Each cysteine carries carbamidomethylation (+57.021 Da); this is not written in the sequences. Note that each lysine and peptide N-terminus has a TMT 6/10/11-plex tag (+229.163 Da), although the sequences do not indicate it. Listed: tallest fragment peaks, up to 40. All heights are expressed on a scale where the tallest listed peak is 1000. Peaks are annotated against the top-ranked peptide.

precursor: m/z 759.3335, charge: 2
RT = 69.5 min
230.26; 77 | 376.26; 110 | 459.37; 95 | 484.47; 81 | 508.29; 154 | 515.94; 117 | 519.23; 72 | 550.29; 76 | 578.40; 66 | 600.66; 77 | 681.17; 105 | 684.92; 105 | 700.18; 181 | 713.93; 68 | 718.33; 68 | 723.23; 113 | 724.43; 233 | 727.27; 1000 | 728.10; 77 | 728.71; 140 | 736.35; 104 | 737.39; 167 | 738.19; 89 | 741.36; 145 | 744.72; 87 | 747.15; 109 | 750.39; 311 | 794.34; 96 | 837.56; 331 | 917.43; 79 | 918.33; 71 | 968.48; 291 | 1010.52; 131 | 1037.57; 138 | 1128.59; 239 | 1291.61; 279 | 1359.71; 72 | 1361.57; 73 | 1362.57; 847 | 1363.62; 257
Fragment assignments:
508.29 → b2
550.29 → y4
578.40 → b3-NH3
681.17 → y5
724.43 → b4
750.39 → p-H2O++
794.34 → y6
837.56 → b5
968.48 → b6
1010.52 → y8
1128.59 → b7
1291.61 → b8
1362.57 → b9
1363.62 → b9 M+1
Assignment: YDSELMCYAH [99%]
Mods: only the fixed ones
Precursor mass error: -0.3 ppm
Share of listed intensity explained: 49%
Cleavages seen: 7 of 9
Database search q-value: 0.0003
Source protein: Di-N-acetylchitobiase (CTBS, Q01459)
Location: 87-96
Protein's organism: Homo sapiens
Measured neutral mass: 1516.652 Da
Cleavage: one end was not made by the enzyme

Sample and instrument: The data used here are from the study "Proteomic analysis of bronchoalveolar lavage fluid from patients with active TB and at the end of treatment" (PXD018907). The sample was prepared from Homo sapiens. The sample: material: bronchoalveolar lavage fluid supernatant; mixed groups: active TB pretreatment and end of treatment in one TMT set; extract: albumin and IgG depleted, C18 StageTip fractionated peptides; fraction: fraction 3. Protein digestion was performed with trypsin. Fragment spectra were generated by CID and measured on Orbitrap Fusion Lumos. Fragment m/z values are accurate only to about 0.5.